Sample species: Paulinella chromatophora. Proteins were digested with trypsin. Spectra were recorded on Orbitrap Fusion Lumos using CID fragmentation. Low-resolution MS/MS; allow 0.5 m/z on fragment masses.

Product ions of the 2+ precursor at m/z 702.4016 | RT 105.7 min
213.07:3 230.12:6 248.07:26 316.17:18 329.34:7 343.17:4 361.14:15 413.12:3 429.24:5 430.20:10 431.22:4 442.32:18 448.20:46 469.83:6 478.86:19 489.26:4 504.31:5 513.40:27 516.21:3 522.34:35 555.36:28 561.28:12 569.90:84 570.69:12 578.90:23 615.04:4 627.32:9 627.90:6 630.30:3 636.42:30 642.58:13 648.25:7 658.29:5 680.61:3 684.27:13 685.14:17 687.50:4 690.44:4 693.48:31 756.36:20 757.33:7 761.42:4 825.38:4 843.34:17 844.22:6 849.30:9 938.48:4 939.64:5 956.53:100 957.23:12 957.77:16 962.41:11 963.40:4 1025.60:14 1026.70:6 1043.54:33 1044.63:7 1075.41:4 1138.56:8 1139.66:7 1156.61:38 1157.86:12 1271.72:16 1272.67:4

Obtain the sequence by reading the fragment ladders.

Neutral mass 1402.789 Da (precursor m/z 702.4016, 2+).

y fragments, read from the C-terminus, starting with one water and one proton (19.018):
y2 248.07: +229.05 = a gap (could be D + N, or Q + T, in either order)
y3 361.14: +113.07 = L/I
y4 448.20: +87.06 = S
y5 561.28: +113.08 = L/I
y6 648.25: +86.97 = S
y8 849.30: +201.05 = a gap (could be N + S, in either order)
y9 962.41: +113.11 = L/I
y10 1075.41: +113.00 = L/I
Whole peptide (MH+) minus the last y ion: 328.39 = V with the terminal +229.16

b ions in order from the N-terminus, measured from a proton (1.007):
b1 329.34: +328.33 = V with the terminal +229.16
b2 442.32: +112.98 = L/I
b3 555.36: +113.04 = L/I
b4 642.58: +87.22 = S
b5 756.36: +113.78 = N
b6 843.34: +86.98 = S
b7 956.53: +113.19 = L/I
b8 1043.54: +87.01 = S
b9 1156.61: +113.07 = L/I
b10 1271.72: +115.11 = D
MH+ minus water minus the last b ion: 114.07 = N

Result: [TMT6plex]-VILSNSLSLDN, 1402.787 Da (calculated). The masses do not tell L from I, so that choice is not read from the ladders.

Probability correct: 99%
Assignments:
230.12  y(2)-H2O
248.07  y(2)
329.34  b(1)
343.17  y(3)-H2O
361.14  y(3)
430.20  y(4)-H2O
442.32  b(2)
448.20  y(4)
555.36  b(3)
561.28  y(5)
630.30  y(6)-H2O
642.58  b(4)
648.25  y(6)
693.48  precursor-H2O++
756.36  b(5)
757.33  b(5) isotope
825.38  b(6)-H2O
843.34  b(6)
844.22  b(6) isotope
849.30  y(8)
938.48  b(7)-H2O
939.64  b(7)-NH3
956.53  b(7)
962.41  y(9)
963.40  y(9) isotope
1025.60  b(8)-H2O
1043.54  b(8)
1044.63  b(8) isotope
1075.41  y(10)
1156.61  b(9)
1271.72  b(10)
1272.67  b(10) isotope